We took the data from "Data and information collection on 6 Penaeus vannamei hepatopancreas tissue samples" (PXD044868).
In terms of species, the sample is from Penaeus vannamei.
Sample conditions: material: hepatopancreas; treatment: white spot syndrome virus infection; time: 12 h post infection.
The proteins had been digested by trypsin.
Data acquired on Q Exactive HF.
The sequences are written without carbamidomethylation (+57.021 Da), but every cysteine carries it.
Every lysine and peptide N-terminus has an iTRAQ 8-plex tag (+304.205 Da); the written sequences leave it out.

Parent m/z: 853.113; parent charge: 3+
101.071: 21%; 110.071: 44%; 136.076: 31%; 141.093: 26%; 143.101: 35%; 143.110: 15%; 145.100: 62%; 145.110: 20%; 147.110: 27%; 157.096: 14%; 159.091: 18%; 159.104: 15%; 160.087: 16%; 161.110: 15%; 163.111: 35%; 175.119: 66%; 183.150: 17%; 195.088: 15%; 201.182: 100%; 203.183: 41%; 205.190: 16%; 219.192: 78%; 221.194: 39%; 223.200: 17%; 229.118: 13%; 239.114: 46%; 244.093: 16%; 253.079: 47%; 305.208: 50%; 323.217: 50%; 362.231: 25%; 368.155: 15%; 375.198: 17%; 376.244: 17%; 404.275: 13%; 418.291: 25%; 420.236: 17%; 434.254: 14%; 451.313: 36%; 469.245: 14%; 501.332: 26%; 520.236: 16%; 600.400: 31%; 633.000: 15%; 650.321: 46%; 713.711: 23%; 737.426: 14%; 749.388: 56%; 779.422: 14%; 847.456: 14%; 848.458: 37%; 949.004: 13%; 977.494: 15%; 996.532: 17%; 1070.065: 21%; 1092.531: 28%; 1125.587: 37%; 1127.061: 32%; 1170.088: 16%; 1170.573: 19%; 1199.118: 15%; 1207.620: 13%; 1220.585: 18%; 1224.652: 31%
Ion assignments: 175.119 -> y1 +R | 434.254 -> y4^2+ +MKE | 996.532 -> y5 +E | 1125.587 -> y6 +E | 1224.652 -> y7 +V | 362.231 -> b1 +G | 650.321 -> b3 +CQ | 749.388 -> b4 +V | 848.458 -> b5 +V | 977.494 -> b6 +E | 1092.531 -> b7 +D | 1220.585 -> b8 +Q | 1207.620 -> y7-NH3 | 101.071 -> imm Q
Peptide: GCQVVEDQLVEEMKER (near certain)
PTMs: only the fixed ones; Elemental formula: C93[13C]14H181N29[15N]2O36S2; Theoretical neutral mass: 2556.3137 Da; Bonds covered: 12 of 15; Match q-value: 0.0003; Residues whose order the peaks leave open: C2-Q3, M13-E15